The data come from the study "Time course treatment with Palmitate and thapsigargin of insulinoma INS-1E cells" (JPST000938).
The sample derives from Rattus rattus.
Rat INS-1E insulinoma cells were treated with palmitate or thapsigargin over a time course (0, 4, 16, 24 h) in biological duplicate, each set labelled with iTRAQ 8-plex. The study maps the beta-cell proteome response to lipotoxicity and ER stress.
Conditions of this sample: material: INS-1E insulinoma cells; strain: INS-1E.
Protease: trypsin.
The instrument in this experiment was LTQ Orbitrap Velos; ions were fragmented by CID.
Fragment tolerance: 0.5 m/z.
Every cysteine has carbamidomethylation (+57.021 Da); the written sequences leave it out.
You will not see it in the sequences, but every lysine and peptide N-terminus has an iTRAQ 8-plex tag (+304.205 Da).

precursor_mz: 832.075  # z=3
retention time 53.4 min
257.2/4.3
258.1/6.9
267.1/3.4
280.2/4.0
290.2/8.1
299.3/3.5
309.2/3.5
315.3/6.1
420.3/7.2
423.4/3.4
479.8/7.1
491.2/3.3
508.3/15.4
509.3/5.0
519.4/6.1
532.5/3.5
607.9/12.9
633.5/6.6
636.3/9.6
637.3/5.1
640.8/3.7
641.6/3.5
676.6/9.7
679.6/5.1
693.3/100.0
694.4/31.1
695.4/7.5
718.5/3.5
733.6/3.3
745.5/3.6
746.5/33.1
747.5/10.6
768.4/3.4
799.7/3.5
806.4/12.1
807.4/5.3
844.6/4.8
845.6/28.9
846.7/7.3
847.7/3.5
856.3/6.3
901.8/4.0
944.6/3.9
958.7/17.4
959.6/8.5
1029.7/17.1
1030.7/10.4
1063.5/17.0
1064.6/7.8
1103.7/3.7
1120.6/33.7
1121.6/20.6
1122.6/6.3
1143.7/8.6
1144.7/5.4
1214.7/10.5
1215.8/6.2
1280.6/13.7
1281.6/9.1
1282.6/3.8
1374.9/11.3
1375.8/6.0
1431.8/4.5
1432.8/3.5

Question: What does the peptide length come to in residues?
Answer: Residues: 20.

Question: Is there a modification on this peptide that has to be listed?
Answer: Yes - dioxidation on W18.

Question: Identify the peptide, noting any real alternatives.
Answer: DVGGIVLANACGPCIGQW[Dioxidation]DR (confidence 0.85)

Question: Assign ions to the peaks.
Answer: y5 (693.3), y9 (1120.6), b5 (746.5), y5+i (694.4), b6 (845.6), y9+i (1121.6), b7 (958.7), b8 (1029.7), y8 (1063.5), y3 (508.3), y10 (1280.6), b10(2+) (607.9), y6 (806.4), b11 (1374.9), b5+i (747.5), b10 (1214.7), b8+i (1030.7), y11(2+) (676.6), y4 (636.3), y10+i (1281.6), b9 (1143.7), b7+i (959.6), y2 (290.2), y8+i (1064.6), b6+i (846.7), b1 (420.3), b4 (633.5), b10+i (1215.8), b2 (519.4), b11+i (1375.8), b9+i (1144.7), y6+i (807.4), y4+i (637.3), y3+i (509.3), b12 (1431.8), y10(2+) (640.8), y8(2+) (532.5), a5 (718.5), b12+i (1432.8), y3-NH3 (491.2), y12(2+) (733.6)

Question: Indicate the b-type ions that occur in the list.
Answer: b1, b2, b4, b5, b6, b7, b8, b9, b10, b11 and b12.

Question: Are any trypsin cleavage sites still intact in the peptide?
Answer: Zero.

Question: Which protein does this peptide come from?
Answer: Aconitate hydratase, mitochondrial (Aco2, Q9ER34, Rattus norvegicus), residues 438 to 457.

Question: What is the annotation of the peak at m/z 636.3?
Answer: You are looking at y4 at m/z 636.3, which corresponds to the last 4 residues (QWDR), charge 1+.